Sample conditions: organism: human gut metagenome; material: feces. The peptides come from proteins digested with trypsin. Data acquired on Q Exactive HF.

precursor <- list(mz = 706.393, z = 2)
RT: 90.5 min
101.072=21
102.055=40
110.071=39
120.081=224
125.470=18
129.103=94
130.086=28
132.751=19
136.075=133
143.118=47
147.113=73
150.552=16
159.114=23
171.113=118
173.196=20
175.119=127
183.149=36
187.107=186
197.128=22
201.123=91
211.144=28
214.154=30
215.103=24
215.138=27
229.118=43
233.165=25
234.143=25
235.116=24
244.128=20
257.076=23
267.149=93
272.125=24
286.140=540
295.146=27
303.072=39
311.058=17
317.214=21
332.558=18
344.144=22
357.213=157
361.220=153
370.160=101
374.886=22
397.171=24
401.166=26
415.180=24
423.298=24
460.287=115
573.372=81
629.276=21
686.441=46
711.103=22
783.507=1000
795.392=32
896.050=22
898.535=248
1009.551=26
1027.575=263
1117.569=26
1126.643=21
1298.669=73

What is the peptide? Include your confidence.
LGDVEDPLLVSVR
Assignment confidence: very strong, 99%
Alternative assignments: none found

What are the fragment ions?
- 102.055: imm E
- 143.118: a2+
- 159.114: int(VS-CO)
- 171.113: b2+
- 175.119: y1+
- 183.149: int(PL-CO)
- 187.107: int(VS)
- 201.123: int(VE-CO)
- 211.144: int(PL)
- 215.103: int(DV)
- 229.118: int(VE)
- 272.125: int(GDV)
- 286.140: b3+
- 344.144: int(DVE)
- 361.220: y3+
- 401.166: int(GDVE)
- 423.298: int(PLLV)
- 460.287: y4+
- 573.372: y5+
- 629.276: b6+
- 783.507: y7+
- 898.535: y8+
- 1027.575: y9+
- 1126.643: y10+

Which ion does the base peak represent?
That peak, m/z 783.507, is y7+: the last 7 residues (PLLVSVR), charge 1+.

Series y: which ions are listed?
y1, y3, y4, y5, y7, y8, y9 and y10.

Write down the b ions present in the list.
b2, b3 and b6.

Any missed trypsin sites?
Missed sites: 0.